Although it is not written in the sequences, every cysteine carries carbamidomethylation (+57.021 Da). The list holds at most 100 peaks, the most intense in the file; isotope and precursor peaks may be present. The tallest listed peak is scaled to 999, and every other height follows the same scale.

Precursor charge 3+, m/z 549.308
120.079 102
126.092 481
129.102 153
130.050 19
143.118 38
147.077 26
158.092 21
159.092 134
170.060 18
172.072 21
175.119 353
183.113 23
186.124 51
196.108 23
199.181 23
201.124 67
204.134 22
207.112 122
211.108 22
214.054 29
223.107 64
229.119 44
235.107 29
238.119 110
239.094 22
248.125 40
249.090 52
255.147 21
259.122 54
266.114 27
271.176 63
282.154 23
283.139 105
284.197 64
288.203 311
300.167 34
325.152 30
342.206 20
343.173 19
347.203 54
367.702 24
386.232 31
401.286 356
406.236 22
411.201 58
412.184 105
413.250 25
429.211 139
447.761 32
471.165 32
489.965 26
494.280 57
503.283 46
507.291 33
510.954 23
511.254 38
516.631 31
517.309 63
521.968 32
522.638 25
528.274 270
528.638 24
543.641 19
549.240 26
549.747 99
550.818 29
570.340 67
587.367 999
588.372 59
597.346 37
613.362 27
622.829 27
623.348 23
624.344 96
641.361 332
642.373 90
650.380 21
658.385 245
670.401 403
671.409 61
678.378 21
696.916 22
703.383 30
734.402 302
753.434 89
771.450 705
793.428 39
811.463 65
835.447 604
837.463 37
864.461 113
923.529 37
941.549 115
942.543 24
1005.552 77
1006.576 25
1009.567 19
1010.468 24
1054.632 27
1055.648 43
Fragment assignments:
ion	m/z
y1	175.119
y2	288.203
y3	401.286
y4	587.367
y5	734.402
y5²⁺	367.702
y6	835.447
y7	1005.552
y7²⁺	503.283
b2	172.072
b3	300.167
b4	429.211
b5	528.274
b6	641.361
b7	811.463
b7²⁺	406.236
y1-NH3	158.092
y2-NH3	271.176
y4-NH3	570.340
y5-CH4SO	670.401
y6-CH4SO	771.450
y7-CH4SO	941.549
y7-H2O²⁺	494.280
y8-CH4SO	1054.632
b3-H2O	282.154
b3-NH3	283.139
b4-H2O	411.201
b4-NH3	412.184
b5-NH3	511.254
b6-H2O	623.348
b6-NH3	624.344
b8-H2O²⁺	447.761
a6	613.362
int(GK)	186.124
int(EV-CO)	201.124
int(EV-H2O)	211.108
int(EV)	229.119
int(TM[Oxidation])	249.090
int(LK[Acetyl])	284.197
imm K(ac)-NH3	126.092
imm K(ac)	143.118
imm W	159.092
y4 iso1	588.372
y5-CH4SO iso1	671.409
Best match: NGKEVLK[Acetyl]TM[Oxidation]WLLR
Probability correct: 90%
Formula: C74H124N20O20S; Calculated mass: 1644.9021 Da; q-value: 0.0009; Species: Gallus gallus; Observed mass: 1644.902 Da

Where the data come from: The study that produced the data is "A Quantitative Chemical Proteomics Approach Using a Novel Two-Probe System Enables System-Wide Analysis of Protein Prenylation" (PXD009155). Species listed for the study: Homo sapiens and Mus musculus. The digesting enzyme was trypsin. Tandem mass spectra were obtained on Q Exactive.